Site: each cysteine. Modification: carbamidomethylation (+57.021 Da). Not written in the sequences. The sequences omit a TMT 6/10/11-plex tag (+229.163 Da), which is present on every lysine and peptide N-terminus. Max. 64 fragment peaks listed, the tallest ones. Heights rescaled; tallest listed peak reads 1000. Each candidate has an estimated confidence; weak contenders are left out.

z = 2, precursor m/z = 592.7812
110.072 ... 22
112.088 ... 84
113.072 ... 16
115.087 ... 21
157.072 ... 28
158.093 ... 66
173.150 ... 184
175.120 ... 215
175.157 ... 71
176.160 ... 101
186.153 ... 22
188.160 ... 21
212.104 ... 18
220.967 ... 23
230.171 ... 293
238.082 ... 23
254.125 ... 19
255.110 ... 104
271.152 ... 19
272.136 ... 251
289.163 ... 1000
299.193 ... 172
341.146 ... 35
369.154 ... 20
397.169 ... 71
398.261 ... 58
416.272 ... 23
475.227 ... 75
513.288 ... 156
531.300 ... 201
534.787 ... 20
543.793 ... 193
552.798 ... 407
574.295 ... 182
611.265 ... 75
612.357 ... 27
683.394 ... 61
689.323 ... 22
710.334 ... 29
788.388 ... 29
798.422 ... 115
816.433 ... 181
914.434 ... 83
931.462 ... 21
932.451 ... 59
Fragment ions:
ion	m/z
y1	175.120
y2	289.163
y4	475.227
y5	574.295
y6	689.323
y7	788.388
b1	397.169
b3	611.265
b4	710.334
y1-NH3	158.093
y2-H2O	271.152
y2-NH3	272.136
b2-H3PO4	398.261
b3-H3PO4	513.288
b4-H3PO4	612.357
b5-H3PO4	683.394
b6-H3PO4	798.422
parent-H3PO4++	543.793
imm R-NH3	112.088
whole tag	230.171
Suggested sequence: S(+79.97)VDVADNR
Chance of being right: 99%
Could also be: none close
Modifications: phosphorylation on S1 | Formula: C42[13C]4H79N13[15N]O20P | Theoretical neutral mass: 1183.5437 Da | Precursor error: +3.5 ppm | Matched intensity: 61% | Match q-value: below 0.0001 | Protein: Ankyrin repeat and SOCS box protein 3 (Asb3, Q9WV72) | Measured neutral mass: 1183.548 Da | Residues whose order the peaks leave open: A5-D6

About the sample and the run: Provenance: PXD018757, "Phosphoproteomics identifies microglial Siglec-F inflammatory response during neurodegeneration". The sample was obtained from Mus musculus. Experimental condition: method: TMT labelled, phosphopeptide enrichment, LC-MS/MS. Digestion: trypsin. The data were collected using HCD fragmentation.